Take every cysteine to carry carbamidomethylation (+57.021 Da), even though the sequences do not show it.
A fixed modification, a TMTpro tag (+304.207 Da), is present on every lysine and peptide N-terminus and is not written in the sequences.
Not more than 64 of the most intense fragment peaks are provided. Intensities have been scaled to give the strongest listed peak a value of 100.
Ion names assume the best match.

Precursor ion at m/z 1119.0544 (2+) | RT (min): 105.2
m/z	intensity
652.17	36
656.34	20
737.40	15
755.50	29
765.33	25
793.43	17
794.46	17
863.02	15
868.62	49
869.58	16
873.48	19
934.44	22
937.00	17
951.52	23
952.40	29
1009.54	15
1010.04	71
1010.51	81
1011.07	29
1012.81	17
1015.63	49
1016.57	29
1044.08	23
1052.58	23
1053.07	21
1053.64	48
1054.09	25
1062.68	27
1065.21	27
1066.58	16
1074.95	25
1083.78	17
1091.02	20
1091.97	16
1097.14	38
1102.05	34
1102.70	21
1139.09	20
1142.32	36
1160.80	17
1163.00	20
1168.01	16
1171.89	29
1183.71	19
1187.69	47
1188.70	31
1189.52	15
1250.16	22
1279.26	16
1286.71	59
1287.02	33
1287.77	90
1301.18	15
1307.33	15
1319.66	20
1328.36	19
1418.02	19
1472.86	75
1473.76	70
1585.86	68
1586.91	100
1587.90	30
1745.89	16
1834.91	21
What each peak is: 1472.86 is b10+; 1473.76 is b10+ 13C; 1585.86 is b11+; 1286.71 is b9+; 868.62 is b5+; 1015.63 is b6+; 1187.69 is b8+; 652.17 is y6+; 1188.70 is b8+ 13C; 755.50 is b4+; 1016.57 is b6+ 13C; 765.33 is y7+; 951.52 is y8+; 934.44 is y8-NH3+; 1053.07 is b16++; 656.34 is b3+; 873.48 is b12++; 1745.89 is b12+; 869.58 is b5+ 13C; 737.40 is b4-H2O+; 1009.54 is b15++
Hits: {"VHDVLFGDVWLCSGQSN": 0.99}
PTMs: only the fixed ones
Elemental formula: C93[13C]7H150N24[15N]2O30S
Error: +1.6 ppm
Matched intensity: 38%
Bond coverage: 11 of 16
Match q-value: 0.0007
Cleavage: one end was not made by the enzyme

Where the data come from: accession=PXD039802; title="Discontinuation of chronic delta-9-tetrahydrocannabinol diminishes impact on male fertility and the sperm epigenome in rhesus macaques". The analysed material came from Macaca mulatta. Sample conditions: run type: fraction series; material: seminal fluid; mixed conditions: pre-THC, moderate THC, heavy THC and post-discontinuation samples plus pooled reference. Protease for the digest: trypsin. The instrument used was Orbitrap Fusion. The fragment scans are low resolution (about ±0.5 m/z).